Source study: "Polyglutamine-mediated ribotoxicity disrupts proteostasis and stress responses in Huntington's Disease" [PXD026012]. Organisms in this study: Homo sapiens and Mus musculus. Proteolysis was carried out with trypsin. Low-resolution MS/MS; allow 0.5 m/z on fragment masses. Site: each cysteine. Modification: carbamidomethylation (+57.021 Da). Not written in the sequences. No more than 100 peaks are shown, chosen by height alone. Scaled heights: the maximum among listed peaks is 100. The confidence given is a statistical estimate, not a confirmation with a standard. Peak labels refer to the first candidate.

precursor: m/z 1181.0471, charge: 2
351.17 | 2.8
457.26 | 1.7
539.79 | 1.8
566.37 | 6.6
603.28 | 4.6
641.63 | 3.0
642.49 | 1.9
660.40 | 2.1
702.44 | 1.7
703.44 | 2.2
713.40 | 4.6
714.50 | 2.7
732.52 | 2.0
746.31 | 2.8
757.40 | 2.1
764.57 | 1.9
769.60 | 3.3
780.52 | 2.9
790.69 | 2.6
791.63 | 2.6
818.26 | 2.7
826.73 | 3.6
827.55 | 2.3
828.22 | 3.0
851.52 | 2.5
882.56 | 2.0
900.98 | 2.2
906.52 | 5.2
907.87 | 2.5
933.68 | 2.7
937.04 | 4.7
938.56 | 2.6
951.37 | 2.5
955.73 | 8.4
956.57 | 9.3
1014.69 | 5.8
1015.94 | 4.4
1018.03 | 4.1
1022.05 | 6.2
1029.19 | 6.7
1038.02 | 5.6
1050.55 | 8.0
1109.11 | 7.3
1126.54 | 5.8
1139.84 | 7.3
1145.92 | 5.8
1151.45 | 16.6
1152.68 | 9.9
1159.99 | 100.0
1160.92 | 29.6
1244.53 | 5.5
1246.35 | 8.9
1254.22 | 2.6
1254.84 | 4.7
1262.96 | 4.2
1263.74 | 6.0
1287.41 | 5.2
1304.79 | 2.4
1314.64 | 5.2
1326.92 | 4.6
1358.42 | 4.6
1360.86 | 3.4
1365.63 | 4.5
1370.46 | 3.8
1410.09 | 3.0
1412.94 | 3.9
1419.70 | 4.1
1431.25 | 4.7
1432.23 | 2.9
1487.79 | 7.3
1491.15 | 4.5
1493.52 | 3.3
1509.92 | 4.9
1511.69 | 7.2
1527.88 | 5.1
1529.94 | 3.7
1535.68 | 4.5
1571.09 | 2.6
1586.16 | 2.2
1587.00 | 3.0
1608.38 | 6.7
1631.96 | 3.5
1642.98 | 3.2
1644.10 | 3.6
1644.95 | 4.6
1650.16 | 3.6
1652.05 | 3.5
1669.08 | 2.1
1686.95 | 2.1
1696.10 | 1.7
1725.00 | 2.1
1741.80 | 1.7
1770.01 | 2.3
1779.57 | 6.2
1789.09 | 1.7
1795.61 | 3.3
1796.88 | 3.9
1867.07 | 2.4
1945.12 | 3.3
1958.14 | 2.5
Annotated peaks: 351.17 y3, 566.37 y5, 713.40 y6, 955.73 y8, 1527.88 y13, 1535.68 b13, 938.56 y8-NH3, 603.28 b5-NH3, 1050.55 a9, 714.50 y6 isotope
Candidate: (carb)-NFGEEVDDESLKELFSQFGK
Confidence: speculative, 30%
Precursor neutral mass: 2360.080 Da